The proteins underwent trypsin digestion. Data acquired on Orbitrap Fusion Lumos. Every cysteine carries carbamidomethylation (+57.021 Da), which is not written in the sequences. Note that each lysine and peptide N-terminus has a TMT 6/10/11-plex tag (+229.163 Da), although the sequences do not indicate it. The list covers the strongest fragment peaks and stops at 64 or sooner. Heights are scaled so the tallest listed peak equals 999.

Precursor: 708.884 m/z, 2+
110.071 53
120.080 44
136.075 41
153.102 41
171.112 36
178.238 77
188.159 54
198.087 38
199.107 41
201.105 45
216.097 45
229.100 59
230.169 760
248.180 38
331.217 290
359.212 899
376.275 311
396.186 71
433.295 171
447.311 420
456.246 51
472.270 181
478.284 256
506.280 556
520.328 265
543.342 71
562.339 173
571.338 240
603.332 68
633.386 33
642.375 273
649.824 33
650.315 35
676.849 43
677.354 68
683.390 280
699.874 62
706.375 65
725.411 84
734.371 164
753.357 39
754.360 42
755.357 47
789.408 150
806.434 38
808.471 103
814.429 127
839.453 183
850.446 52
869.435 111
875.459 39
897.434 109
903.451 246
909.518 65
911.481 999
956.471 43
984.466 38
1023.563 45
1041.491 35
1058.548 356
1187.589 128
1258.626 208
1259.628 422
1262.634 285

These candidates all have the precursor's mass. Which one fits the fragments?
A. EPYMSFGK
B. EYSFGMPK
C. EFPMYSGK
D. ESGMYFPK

Answer: C, EFPMYSGK. Match counts for b and y ions: 6 for A, 5 for B, 15 for C and 4 for D.

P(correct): 99%
Peak labels:
- y(6), 911.481
- b(1), 359.212
- whole tag, 230.169
- b(2), 506.280
- y(7), 1058.548
- y(1), 376.275
- a(1), 331.217
- y(4), 683.390
- y(3), 520.328
- a(2), 478.284
- y(2), 433.295
- b(4), 734.371
- y(5), 814.429
- a(5), 869.435
- b(5), 897.434
- b(3), 603.332
- a(4), 706.375
- precursor-H2O^2, 699.874
- internal PM, 229.100
- y(6)^2, 456.246
- internal PM-CO, 201.105
- Imm-F, 120.080
- a(6), 956.471
- Imm-Y, 136.075
- b(6), 984.466
- b(7), 1041.491